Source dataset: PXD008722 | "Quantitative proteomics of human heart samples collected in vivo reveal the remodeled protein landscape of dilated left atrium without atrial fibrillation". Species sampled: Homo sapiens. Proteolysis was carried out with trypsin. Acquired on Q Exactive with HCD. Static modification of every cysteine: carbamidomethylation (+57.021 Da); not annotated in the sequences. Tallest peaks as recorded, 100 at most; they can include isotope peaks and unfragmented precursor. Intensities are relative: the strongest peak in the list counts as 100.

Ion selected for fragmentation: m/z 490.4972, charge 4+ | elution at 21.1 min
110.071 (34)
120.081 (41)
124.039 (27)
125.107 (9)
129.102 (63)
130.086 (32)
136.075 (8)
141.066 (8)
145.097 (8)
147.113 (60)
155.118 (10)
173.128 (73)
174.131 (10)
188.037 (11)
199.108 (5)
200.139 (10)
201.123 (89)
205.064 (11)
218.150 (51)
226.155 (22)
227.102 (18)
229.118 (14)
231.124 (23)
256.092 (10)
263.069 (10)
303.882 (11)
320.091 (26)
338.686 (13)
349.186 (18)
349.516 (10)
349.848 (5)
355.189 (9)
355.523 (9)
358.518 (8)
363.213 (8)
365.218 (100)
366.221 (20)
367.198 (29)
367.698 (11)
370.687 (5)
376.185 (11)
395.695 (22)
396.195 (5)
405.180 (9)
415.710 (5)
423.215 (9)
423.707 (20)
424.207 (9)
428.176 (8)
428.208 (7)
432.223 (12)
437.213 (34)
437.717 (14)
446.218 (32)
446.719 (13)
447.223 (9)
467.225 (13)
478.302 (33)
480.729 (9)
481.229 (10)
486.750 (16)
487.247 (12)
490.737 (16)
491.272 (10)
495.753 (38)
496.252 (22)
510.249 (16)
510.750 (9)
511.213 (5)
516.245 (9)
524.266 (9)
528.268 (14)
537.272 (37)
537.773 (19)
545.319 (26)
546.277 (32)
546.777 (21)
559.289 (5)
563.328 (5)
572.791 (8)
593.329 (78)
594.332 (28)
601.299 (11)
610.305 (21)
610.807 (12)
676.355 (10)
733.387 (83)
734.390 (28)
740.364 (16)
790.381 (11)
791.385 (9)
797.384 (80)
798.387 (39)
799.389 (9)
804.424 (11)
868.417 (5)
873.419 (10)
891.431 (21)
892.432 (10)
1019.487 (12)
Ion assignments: 147.11 (y1) | 218.15 (y2) | 365.22 (y3) | 478.30 (y4) | 593.33 (y5) | 740.36 (y6) | 370.69 (y6^2+) | 797.38 (y7) | 868.42 (y8) | 201.12 (b2) | 563.33 (b5) | 495.75 (b9^2+) | 546.28 (b10^2+) | 610.31 (b12^2+) | 129.10 (y1-18) | 130.09 (y1-17) | 200.14 (y2-18) | 338.69 (y6-64^2+) | 733.39 (y7-64) | 804.42 (y8-64) | 545.32 (b5-18) | 486.75 (b9-18^2+) | 537.27 (b10-18^2+) | 572.79 (b11-18^2+) | 601.30 (b12-18^2+) | 173.13 (a2) | 199.11 (int PE-28) | 205.06 (int GM[Oxidation]) | 226.16 (int PK) | 227.10 (int PE) | 229.12 (int DI) | 263.07 (int M[Oxidation]D) | 320.09 (int GM[Oxidation]D) | 363.21 (int PKH) | 376.19 (int DIF) | 428.18 (int PESN) | 447.22 (int DIFA) | 110.07 (H immonium) | 120.08 (F immonium) | 174.13 (a2 iso1) | 366.22 (y3 iso1) | 487.25 (b9-18^2+ iso1) | 496.25 (b9^2+ iso1) | 537.77 (b10-18^2+ iso1) | 546.78 (b10^2+ iso1) | 594.33 (y5 iso1) | 610.81 (b12^2+ iso1) | 734.39 (y7-64 iso1) | 798.39 (y7 iso1) | 799.39 (y7 iso2)
Sequence: LSPKHPESNTAGM[Oxidation]DIFAK (prob. 0.99)
Modifications: oxidation on M13
Calculated monoisotopic mass: 1957.9568 Da
Intensity explained: 70%
Cleavages seen: 11 of 17
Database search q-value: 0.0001
From protein: Chloride intracellular channel protein 4 (CLIC4, Q9Y696)
Location: 107-124
Observed mass: 1957.960 Da
Order taken from the database: L1-S2, P3-H5, P6-N9